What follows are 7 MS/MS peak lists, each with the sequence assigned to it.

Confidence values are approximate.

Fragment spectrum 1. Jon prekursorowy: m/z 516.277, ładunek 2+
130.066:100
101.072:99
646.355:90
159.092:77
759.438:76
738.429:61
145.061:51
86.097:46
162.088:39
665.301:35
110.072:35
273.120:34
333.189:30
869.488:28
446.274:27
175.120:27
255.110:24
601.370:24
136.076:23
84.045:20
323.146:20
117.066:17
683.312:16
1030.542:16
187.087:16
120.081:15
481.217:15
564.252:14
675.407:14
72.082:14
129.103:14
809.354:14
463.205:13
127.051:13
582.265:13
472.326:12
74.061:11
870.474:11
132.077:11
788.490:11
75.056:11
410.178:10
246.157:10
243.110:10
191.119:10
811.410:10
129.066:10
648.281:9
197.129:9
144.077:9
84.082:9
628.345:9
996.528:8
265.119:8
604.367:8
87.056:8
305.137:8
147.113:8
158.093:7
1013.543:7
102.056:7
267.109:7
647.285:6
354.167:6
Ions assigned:
y(1) +R: 175.120
y(2) +A: 246.157
y(3) +S: 333.189
y(4) +L: 446.274
y(6) +EA: 646.355
y(7) +L: 759.438
b(2) +GS: 145.061
b(3) +Q: 273.120
y(1)-NH3: 158.093
y(6)-H2O: 628.345
y(8)-H2O: 869.488
y(8)-NH3: 870.474
b(2)-H2O: 127.051
b(3)-H2O: 255.110
a(2): 117.066
Imm-E-H2O: 84.045
Imm-L/I: 86.097
Imm-Q: 101.072
Imm-E: 102.056
Top hit: GSQLEALSAR
ID confidence: high
Also possible: n/a

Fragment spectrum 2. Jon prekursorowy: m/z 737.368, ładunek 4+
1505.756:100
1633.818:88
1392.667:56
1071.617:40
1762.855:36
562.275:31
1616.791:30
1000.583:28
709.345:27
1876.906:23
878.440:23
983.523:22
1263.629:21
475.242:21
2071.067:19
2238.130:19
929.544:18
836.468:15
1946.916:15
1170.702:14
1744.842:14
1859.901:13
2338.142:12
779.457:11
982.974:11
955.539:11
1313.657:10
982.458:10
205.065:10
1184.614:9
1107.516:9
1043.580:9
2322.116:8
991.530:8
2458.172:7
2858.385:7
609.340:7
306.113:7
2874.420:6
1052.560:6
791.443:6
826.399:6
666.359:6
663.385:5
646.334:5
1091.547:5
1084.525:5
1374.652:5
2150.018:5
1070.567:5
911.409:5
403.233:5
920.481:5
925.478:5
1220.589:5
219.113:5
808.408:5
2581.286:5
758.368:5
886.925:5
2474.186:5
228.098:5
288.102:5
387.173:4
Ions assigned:
y(4): 475.242
y(5) +S: 562.275
y(6) +F: 709.345
y(8) +SD: 911.409
y(10) +PV: 1107.516
y(11) +R: 1263.629
y(12) +E: 1392.667
y(13) +L: 1505.756
y(14) +Q: 1633.818
y(15) +E: 1762.855
y(16) +N: 1876.906
y(17)^2+ +S: 982.458
y(19)^2+ +GF: 1084.525
y(21) +GL: 2338.142
b(6): 609.340
b(7) +G: 666.359
b(9) +LG: 836.468
b(10) +F: 983.523
b(11) +S: 1070.567
b(12) +N: 1184.614
b(13) +E: 1313.657
b(17)^2+: 920.481
b(18)^3+ +P: 646.334
b(21) +VSD: 2238.130
y(12)-H2O: 1374.652
y(14)-NH3: 1616.791
y(14)-H2O^2+: 808.408
y(15)-H2O: 1744.842
y(16)-NH3: 1859.901
y(17)-NH3: 1946.916
y(19)-H2O: 2150.018
y(22)-NH3: 2458.172
y(26)-NH3: 2858.385
b(3)-H2O: 228.098
b(11)-H2O: 1052.560
a(10): 955.539
Top hit: ASSLLHGLGFSNEQLERPVSDFSGGWR
ID confidence: high
Also possible: n/a

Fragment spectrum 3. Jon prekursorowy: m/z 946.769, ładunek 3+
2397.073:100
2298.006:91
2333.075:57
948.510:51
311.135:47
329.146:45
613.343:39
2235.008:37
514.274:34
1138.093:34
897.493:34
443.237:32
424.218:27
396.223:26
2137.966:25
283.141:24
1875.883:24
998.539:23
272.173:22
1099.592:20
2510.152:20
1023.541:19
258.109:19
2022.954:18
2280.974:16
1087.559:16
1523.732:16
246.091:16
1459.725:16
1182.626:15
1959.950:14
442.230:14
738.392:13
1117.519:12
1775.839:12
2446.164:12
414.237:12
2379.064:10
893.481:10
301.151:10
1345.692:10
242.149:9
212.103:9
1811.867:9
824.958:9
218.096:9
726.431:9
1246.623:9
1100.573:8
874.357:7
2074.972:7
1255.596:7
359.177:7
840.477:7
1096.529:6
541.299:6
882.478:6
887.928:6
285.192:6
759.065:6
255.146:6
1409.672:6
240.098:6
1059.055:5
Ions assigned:
y(2) +PR: 272.173
y(4) +GN: 443.237
y(5) +A: 514.274
y(6) +V: 613.343
y(7) +I: 726.431
y(8) +N: 840.477
y(9) +G: 897.493
y(10) +T: 998.539
y(11) +T: 1099.592
y(12) +M[Oxidation]: 1246.623
y(14) +NY: 1523.732
y(17)^2+ +GGH: 887.928
y(18) +T: 1875.883
y(19) +F: 2022.954
y(20) +D: 2137.966
y(21) +C[Carbamidomethyl]: 2298.006
y(22) +V: 2397.073
y(23) +I: 2510.152
b(3) +EAG: 258.109
b(4) +A: 329.146
b(5) +I: 442.230
b(6) +V: 541.299
y(2)-NH3: 255.146
y(12)-CH4SO: 1182.626
y(13)-CH4SO: 1345.692
y(14)-CH4SO: 1459.725
y(21)-NH3: 2280.974
y(22)-CH4SO: 2333.075
y(23)-CH4SO: 2446.164
b(3)-H2O: 240.098
b(4)-H2O: 311.135
b(5)-H2O: 424.218
b(23)-NH3: 2379.064
a(4): 301.151
a(5): 414.237
internal-NP: 212.103
internal-GAI: 242.149
Top hit: EAGAIVC[Carbamidomethyl]DFTGGHNYM[Oxidation]TTGNIVAGNPR
ID confidence: high
Also possible: n/a

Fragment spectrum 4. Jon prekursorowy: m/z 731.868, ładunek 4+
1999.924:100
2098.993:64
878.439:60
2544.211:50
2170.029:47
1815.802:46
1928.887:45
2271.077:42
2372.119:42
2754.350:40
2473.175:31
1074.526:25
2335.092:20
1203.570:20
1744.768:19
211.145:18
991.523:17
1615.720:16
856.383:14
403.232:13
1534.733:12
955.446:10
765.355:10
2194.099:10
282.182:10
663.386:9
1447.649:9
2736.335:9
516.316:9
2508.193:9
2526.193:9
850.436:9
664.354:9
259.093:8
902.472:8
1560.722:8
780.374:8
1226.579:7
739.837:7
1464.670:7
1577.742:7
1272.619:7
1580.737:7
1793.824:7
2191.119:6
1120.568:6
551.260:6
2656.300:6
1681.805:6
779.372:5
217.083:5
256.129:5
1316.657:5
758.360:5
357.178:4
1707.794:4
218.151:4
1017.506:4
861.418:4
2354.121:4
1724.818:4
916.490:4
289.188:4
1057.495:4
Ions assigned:
y(6): 856.383
y(7) +V: 955.446
y(9) +RD: 1226.579
y(11)^2+ +HD: 739.837
y(12) +H: 1615.720
y(13) +E: 1744.768
y(14) +A: 1815.802
y(15) +L: 1928.887
y(16) +A: 1999.924
y(17) +V: 2098.993
y(18) +A: 2170.029
y(19) +T: 2271.077
y(20) +T: 2372.119
y(21) +T: 2473.175
y(22) +A: 2544.211
y(22)^2+: 1272.619
y(24) +PI: 2754.350
y(20)-H2O: 2354.121
y(22)-H2O: 2526.193
y(24)-H2O: 2736.335
internal-IP: 211.145
internal-PIA: 282.182
Top hit: GIPIATTTAVALAEHHDRDVPYC[Carbamidomethyl]FNR
ID confidence: high
Also possible: n/a

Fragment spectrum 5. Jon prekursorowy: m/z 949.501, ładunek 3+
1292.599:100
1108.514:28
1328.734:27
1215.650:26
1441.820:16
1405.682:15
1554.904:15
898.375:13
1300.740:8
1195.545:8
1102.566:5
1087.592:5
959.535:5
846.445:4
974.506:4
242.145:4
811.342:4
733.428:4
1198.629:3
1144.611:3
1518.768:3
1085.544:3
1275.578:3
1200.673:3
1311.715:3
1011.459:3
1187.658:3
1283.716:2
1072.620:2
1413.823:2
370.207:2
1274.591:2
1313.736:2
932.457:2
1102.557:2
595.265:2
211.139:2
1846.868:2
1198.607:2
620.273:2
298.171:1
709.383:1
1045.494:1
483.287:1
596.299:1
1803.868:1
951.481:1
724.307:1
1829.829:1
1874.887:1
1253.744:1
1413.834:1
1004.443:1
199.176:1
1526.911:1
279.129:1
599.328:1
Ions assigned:
y(5): 595.265
y(6) +E: 724.307
y(7) +S: 811.342
y(8) +S: 898.375
y(9) +I: 1011.459
y(10) +P: 1108.514
y(11) +S: 1195.545
y(12) +P: 1292.599
y(13) +L: 1405.682
y(14) +I: 1518.768
b(3) +LQQ: 370.207
b(4) +L: 483.287
b(6) +IH: 733.428
b(10): 1144.611
b(11) +A: 1215.650
b(12) +L: 1328.734
b(13) +I: 1441.820
b(14) +L: 1554.904
y(12)-H2O: 1274.591
y(12)-NH3: 1275.578
b(11)-NH3: 1198.629
b(11)-H2O^2+: 599.328
b(12)-NH3: 1311.715
a(11): 1187.658
a(12): 1300.740
a(13): 1413.823
a(14): 1526.911
internal-PGQEAL: 596.299
Top hit: LQQLIHPGQEALILPSPISSEMSAMR
ID confidence: high
Also possible: n/a

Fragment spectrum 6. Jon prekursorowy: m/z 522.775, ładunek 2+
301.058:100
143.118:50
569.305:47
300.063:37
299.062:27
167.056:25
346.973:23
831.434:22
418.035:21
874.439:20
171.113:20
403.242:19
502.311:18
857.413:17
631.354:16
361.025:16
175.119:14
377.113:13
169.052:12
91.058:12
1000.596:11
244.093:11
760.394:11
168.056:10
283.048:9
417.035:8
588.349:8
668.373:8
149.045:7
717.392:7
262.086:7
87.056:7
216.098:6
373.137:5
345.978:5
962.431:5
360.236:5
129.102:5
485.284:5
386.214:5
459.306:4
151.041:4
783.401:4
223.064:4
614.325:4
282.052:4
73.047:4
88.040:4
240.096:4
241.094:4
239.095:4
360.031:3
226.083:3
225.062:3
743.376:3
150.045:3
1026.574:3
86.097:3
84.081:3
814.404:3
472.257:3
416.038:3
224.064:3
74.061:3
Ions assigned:
y(4): 502.311
y(5) +E: 631.354
y(6) +E: 760.394
y(7) +N: 874.439
b(2) +AV: 171.113
y(1)-H2O: 129.102
y(4)-NH3: 485.284
y(5)-NH3: 614.325
y(6)-NH3: 743.376
y(7)-NH3: 857.413
a(2): 143.118
internal-NEE: 373.137
Imm-K-NH3: 84.081
Imm-N: 87.056
Top hit: AVNEEQARK
ID confidence: high
Also possible: n/a

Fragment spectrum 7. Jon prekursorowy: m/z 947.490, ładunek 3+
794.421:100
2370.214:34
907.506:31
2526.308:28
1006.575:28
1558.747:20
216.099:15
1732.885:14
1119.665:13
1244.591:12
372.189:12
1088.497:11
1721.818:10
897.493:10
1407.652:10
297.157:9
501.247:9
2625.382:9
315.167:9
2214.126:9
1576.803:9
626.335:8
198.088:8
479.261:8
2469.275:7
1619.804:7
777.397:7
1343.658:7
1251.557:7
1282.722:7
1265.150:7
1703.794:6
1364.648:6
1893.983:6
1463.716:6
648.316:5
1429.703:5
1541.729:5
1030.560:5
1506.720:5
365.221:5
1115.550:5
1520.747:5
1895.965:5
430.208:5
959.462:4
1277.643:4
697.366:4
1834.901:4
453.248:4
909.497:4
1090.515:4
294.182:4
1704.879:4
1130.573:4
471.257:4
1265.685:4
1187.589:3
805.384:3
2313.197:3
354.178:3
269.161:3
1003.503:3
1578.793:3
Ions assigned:
y(2) +FK: 294.182
y(3) +A: 365.221
y(4) +N: 479.261
y(5) +F: 626.335
y(6) +A: 697.366
y(7) +P: 794.421
y(8) +I: 907.506
y(9) +V: 1006.575
y(10) +L: 1119.665
y(11) +Y: 1282.722
y(19): 2214.126
y(20) +V: 2313.197
y(21) +G: 2370.214
y(22) +V: 2469.275
y(23) +G: 2526.308
y(24) +V: 2625.382
b(2) +NT: 216.099
b(3) +V: 315.167
b(4) +G: 372.189
b(5) +V: 471.257
b(9): 897.493
b(14): 1429.703
b(15) +E: 1558.747
b(16) +Y: 1721.818
b(17) +L: 1834.901
y(7)-NH3: 777.397
y(11)-NH3: 1265.685
b(2)-H2O: 198.088
b(3)-H2O: 297.157
b(4)-H2O: 354.178
b(5)-H2O: 453.248
b(15)-NH3: 1541.729
b(16)-H2O: 1703.794
b(24)-H2O^2+: 1265.150
internal-PAFN: 430.208
internal-PAFNA: 501.247
internal-PAFNAF: 648.316
Top hit: NTVGVGVNRPGC[Carbamidomethyl]FAEYLVIPAFNAFK
ID confidence: high
Also possible: n/a

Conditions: Organism of origin: Enterobacter cloacae. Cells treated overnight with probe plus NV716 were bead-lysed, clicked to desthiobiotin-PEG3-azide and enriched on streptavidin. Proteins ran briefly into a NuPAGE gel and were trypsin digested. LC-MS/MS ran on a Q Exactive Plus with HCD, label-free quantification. Proteolytic enzyme: trypsin. The instrument used was Q Exactive Plus. Where isotope peaks gave a fragment's charge, it was converted to its singly charged m/z.